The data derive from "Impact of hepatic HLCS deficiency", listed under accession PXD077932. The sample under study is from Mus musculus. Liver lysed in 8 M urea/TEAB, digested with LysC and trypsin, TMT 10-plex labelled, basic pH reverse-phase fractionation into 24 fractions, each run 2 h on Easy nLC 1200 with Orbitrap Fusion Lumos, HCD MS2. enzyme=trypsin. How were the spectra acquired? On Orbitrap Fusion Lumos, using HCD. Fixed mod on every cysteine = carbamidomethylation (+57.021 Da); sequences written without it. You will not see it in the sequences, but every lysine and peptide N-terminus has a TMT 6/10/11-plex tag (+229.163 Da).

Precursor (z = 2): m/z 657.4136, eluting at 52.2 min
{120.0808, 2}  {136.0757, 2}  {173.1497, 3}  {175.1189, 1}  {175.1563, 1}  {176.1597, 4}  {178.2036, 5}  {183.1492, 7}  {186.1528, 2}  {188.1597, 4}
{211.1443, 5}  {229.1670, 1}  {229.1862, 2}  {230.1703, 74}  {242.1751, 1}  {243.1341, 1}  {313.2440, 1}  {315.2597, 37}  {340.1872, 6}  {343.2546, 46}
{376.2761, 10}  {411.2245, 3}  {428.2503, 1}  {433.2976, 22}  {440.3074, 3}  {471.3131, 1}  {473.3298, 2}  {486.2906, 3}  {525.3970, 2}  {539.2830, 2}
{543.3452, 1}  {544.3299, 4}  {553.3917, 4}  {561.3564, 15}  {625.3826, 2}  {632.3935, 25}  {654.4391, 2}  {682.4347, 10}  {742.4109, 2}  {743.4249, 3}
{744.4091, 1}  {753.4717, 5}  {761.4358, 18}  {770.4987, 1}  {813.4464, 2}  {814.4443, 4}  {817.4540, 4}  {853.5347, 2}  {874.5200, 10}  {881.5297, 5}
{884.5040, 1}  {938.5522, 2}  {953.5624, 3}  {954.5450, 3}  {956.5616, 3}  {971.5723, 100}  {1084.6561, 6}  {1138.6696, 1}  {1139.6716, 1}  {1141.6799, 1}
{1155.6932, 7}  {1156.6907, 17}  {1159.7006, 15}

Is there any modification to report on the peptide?
No, nothing to report.

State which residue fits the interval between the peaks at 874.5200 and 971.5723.
Delta = 97.0523; match: proline (P) (residue mass 97.0528).

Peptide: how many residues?
Length: 8 residues.

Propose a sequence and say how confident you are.
LPLEAQGK
P(correct): 99%

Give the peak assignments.
y7 (971.5723); intact tag (230.1703); b1 (343.2546); a1 (315.2597); y4 (632.3935); y2 (433.2976); y5 (761.4358); y3 (561.3564); y1 (376.2761); y6 (874.5200); b4 (682.4347); internal PL-CO (183.1492); internal PLE (340.1872); internal PL (211.1443); b5 (753.4717); b6 (881.5297); b3 (553.3917); y3-NH3 (544.3299); y7-NH3 (954.5450); y7-H2O (953.5624); y5-H2O (743.4249); y7^2+ (486.2906); b2 (440.3074); internal PLEA (411.2245); a4 (654.4391); internal PLEAQ (539.2830); a3 (525.3970); b7 (938.5522); a6 (853.5347); y5-NH3 (744.4091); y3-H2O (543.3452); internal LE (243.1341)

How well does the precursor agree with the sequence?
Error in ppm: +0.5 (calculated m/z 657.4133).

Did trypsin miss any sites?
The peptide contains none.